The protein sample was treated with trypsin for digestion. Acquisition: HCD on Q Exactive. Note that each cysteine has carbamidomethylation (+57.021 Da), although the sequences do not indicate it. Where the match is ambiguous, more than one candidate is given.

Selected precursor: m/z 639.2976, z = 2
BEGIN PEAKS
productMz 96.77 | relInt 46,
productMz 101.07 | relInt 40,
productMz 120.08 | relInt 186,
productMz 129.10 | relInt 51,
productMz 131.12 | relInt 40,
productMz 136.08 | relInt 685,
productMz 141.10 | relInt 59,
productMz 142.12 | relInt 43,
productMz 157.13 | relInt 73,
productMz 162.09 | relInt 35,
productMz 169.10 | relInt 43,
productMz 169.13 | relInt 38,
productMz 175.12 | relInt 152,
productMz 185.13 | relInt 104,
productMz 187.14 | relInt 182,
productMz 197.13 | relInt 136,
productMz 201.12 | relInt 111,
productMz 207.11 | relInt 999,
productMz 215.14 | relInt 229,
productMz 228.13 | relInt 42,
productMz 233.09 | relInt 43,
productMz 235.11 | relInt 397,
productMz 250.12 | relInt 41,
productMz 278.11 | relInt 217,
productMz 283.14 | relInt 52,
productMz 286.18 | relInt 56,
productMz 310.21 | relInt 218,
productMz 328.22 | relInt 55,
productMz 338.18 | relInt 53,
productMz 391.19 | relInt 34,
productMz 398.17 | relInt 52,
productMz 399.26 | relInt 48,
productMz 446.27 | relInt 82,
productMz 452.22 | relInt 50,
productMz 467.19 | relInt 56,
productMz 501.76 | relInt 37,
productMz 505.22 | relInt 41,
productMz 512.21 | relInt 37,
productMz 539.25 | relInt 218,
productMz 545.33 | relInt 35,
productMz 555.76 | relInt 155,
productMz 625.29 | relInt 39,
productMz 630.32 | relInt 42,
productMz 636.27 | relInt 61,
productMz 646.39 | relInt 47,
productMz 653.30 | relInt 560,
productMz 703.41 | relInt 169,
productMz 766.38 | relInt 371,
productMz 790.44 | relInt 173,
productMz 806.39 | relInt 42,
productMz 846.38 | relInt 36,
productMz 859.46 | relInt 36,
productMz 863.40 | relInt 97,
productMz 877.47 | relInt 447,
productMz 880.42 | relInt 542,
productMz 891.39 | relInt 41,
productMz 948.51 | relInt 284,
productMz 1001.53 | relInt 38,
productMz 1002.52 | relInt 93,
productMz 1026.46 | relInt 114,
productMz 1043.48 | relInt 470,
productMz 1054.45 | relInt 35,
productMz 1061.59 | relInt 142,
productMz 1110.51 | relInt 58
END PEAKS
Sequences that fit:
  SFYNLNSNYR (firm)
PTMs: none | Calculated monoisotopic mass: 1276.5836 Da | Precursor error: -2.3 ppm | Order taken from the database: S1-F2
Assigned peaks: 175.12: y1; 338.18: y2; 452.22: y3; 539.25: y4; 653.30: y5; 766.38: y6; 880.42: y7; 1043.48: y8; 235.11: b2; 398.17: b3; 512.21: b4; 625.29: b5; 636.27: y5-17; 863.40: y7-17; 1026.46: y8-17; 207.11: a2; 228.13: NL internal; 250.12: YN-28 internal; 278.11: YN internal; 391.19: YNL internal; 120.08: F immonium; 136.08: Y immonium